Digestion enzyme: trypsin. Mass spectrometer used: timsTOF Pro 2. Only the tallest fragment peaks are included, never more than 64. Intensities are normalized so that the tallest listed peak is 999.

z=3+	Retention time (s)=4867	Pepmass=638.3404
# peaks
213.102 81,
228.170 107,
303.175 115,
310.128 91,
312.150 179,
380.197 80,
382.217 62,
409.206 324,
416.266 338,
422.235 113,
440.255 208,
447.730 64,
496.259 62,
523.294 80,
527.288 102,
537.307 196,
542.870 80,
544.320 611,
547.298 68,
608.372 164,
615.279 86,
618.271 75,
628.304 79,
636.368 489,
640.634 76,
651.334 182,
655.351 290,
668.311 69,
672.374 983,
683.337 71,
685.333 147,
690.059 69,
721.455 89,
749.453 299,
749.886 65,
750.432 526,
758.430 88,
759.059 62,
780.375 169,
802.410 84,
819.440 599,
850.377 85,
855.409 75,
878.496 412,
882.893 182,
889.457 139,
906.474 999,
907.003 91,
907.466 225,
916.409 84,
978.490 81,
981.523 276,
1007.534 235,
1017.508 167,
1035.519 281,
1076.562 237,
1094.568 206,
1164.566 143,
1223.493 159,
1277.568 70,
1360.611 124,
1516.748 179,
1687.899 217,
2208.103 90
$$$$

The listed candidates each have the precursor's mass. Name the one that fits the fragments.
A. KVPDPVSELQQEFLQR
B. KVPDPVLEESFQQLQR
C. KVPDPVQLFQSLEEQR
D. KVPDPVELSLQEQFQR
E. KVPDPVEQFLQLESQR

KVPDPVLEESFQQLQR (B). Matched fragment ions of the b and y series: 7 for A, 16 for B, 5 for C, 7 for D and 5 for E.

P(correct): 99%
Fragment assignments:
303.18,y2 +QR
416.27,y3 +L
544.32,y4 +Q
672.37,y5 +Q
819.44,y6 +F
906.47,y7 +S
1035.52,y8 +E
1164.57,y9 +E
228.17,b2 +KV
440.26,b4 +PD
537.31,b5 +P
636.37,b6 +V
749.45,b7 +L
878.50,b8 +E
1007.53,b9 +E
1094.57,b10 +S
527.29,y4-NH3
655.35,y5-NH3
802.41,y6-NH3
889.46,y7-NH3
1017.51,y8-H2O
422.24,b4-H2O
1076.56,b10-H2O
608.37,a6
721.46,a7
409.21,internal VPDP
651.33,internal PDPVLE